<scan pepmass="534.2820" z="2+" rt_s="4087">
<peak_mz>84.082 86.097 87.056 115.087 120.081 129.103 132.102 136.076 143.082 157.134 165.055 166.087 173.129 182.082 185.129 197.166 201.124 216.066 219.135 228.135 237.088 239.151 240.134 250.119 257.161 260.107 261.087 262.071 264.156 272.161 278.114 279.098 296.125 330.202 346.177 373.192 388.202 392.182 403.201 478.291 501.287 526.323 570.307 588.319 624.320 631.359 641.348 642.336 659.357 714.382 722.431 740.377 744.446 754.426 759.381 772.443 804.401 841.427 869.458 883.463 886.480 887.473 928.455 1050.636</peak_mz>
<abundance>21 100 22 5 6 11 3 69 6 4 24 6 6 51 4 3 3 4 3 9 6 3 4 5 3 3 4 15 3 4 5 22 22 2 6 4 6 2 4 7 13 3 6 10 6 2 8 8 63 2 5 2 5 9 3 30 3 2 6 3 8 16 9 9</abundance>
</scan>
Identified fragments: [(182.082, "y1 +Y"), (296.125, "y2 +N"), (257.161, "b2 +KQ"), (388.202, "b3 +M"), (501.287, "b4 +L"), (588.319, "b5 +S"), (659.357, "b6 +A"), (772.443, "b7 +L"), (886.480, "b8 +N"), (278.114, "y2-18"), (279.098, "y2-17"), (392.182, "y3-17"), (239.151, "b2-18"), (240.134, "b2-17"), (570.307, "b5-18"), (641.348, "b6-18"), (642.336, "b6-17"), (754.426, "b7-18"), (869.458, "b8-17"), (631.359, "a6"), (744.446, "a7"), (157.134, "AL-28 internal"), (173.129, "LS-28 internal"), (185.129, "AL internal"), (201.124, "LS internal"), (228.135, "LN internal"), (260.107, "QM internal"), (272.161, "LSA internal"), (373.192, "QML internal"), (403.201, "MLSA internal"), (84.082, "immonium K-17"), (86.097, "immonium L/I"), (87.056, "immonium N"), (136.076, "immonium Y")]
Suggested sequence: KQMLSALNY, confident, 99%
Precursor mass error: +1.2 ppm
Share of listed intensity explained: 75%
Bonds covered: 7 of 8
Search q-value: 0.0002
Organism: Homo sapiens
Measured neutral mass: 1066.549 Da
Residues the ladder does not order: K1-Q2

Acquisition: The sample comes from Homo sapiens. Recorded for this sample: material: ovarian tumor tissue; clinical group: high-grade serous ovarian carcinoma; extract: MHC class I immunoprecipitated peptides (W6/32). The peptides were measured without protease digestion. The instrument used was Q Exactive HF.